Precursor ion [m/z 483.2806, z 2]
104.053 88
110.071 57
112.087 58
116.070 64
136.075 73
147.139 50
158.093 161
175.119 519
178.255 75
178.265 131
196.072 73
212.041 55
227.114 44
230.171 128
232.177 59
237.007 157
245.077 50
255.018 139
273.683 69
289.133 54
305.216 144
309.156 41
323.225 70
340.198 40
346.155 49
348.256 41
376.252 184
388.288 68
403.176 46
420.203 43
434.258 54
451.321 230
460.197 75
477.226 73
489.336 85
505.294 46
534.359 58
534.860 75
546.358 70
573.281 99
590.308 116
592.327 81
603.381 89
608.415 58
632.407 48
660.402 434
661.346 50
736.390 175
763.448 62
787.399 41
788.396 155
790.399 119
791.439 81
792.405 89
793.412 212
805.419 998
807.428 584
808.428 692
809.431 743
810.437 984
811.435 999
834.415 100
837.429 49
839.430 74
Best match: [TMTpro]-ALGGGMR - very high
Intensity explained: 24%
Cleavages seen: 6 of 6
Protein: L-threonine aldolase (Tha1, Q6XPS7)
Taxon: Mus musculus
Assignments:
  175.119 y(1)
  660.402 b(5)
  376.252 b(1)
  158.093 y(1)-NH3
  305.216 tag ion
  590.308 y(6)
  573.281 y(6)-NH3
  603.381 b(4)
  104.053 imm M
  489.336 b(2)
  791.439 b(6)
  460.197 y(5)-NH3
  477.226 y(5)
  546.358 b(3)
  763.448 a(6)
  112.087 imm R-NH3
  289.133 y(2)-NH3
  346.155 y(3)-NH3
  632.407 a(5)
  403.176 y(4)-NH3
  420.203 y(4)
  348.256 a(1)

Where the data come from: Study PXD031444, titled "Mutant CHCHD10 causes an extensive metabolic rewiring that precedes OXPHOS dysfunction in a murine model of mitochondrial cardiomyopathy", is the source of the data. Sample organism: Mus musculus. Conditions of this sample: material: heart. Protease: trypsin. Instrument: Orbitrap Fusion Lumos, HCD.